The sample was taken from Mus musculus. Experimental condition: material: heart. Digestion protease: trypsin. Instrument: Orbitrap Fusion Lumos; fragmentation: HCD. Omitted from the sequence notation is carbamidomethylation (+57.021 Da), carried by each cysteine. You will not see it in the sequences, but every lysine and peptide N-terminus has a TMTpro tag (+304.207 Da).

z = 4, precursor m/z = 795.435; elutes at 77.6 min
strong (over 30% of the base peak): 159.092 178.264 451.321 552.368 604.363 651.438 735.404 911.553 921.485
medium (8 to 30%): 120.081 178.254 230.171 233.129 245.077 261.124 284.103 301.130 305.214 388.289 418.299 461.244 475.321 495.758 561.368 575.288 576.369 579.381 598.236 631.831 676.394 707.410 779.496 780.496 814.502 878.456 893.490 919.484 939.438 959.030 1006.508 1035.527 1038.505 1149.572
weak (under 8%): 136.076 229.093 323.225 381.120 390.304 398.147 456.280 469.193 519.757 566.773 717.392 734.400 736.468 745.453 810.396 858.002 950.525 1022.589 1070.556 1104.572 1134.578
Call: LGEMWNNLSDNEKQPYVTK
Confidence in the match: 99%
Modifications: only the fixed ones
Chemical formula: C123[13C]21H227N29[15N]6O42S
Explained intensity: 69%
Cleavages seen: 16 of 18
Order taken from the database: S9-D10, N11-E12
Peak labels:
* 136.076 = immonium Y
* 159.092 = immonium W
* 229.093 = NN internal
* 233.129 = PY-CO internal
* 261.124 = PY internal
* 301.130 = WN internal
* 305.214 = cleaved tag
* 390.304 = a1
* 418.299 = b1
* 451.321 = y1
* 456.280 = y5^2
* 461.244 = PYVT internal
* 475.321 = b2
* 552.368 = y2
* 561.368 = KQ internal
* 576.369 = a3
* 604.363 = b3
* 651.438 = y3
* 676.394 = NEK internal
* 707.410 = a4
* 717.392 = b4-H2O
* 735.404 = b4
* 736.468 = y7^2
* 814.502 = y4
* 858.002 = y9^2
* 893.490 = a5
* 911.553 = y5
* 921.485 = b5
* 950.525 = y11-NH3^2
* 959.030 = y11^2
* 1022.589 = y6-NH3
* 1035.527 = b6
* 1070.556 = b13^2
* 1134.578 = b14^2
* 1149.572 = b7